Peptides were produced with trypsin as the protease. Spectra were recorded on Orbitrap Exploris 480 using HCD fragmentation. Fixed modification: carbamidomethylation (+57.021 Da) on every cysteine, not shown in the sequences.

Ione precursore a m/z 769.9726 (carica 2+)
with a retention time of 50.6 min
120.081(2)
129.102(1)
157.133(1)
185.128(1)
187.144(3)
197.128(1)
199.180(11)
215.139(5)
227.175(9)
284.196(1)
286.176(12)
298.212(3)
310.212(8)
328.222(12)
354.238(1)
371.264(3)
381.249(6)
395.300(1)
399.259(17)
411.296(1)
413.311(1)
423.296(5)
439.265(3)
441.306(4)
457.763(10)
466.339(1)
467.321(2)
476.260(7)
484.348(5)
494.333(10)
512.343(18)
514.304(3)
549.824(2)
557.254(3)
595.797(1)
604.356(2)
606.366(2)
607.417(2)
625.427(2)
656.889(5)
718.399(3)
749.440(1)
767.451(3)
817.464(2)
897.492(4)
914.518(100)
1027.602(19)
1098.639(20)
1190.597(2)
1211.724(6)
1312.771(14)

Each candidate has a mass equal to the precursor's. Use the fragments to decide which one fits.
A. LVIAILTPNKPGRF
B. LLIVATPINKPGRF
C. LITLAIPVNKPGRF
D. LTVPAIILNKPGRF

(C)

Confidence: 99%
Fragment matches: F immonium = 120.08 | LA-CO internal = 157.13 | LA internal = 185.13 | IT-CO internal = 187.14 | PV internal = 197.13 | a_2 = 199.18 | IT internal = 215.14 | b_2 = 227.18 | TLA internal = 286.18 | LAI internal = 298.21 | b_3-H2O = 310.21 | b_3 = 328.22 | AIPV internal = 381.25 | ITLA internal = 399.26 | a_4 = 413.31 | b_4-H2O = 423.30 | PVNK internal = 439.27 | b_4 = 441.31 | y_8++ = 457.76 | y_4 = 476.26 | a_5 = 484.35 | b_5-H2O = 494.33 | b_5 = 512.34 | y_9++ = 514.30 | y_10++ = 549.82 | y_5 = 604.36 | y_11++ = 606.37 | b_6-H2O = 607.42 | b_6 = 625.43 | y_12++ = 656.89 | y_6 = 718.40 | y_7 = 817.46 | y_8-NH3 = 897.49 | y_8 = 914.52 | y_9 = 1027.60 | y_10 = 1098.64 | y_11 = 1211.72 | y_12 = 1312.77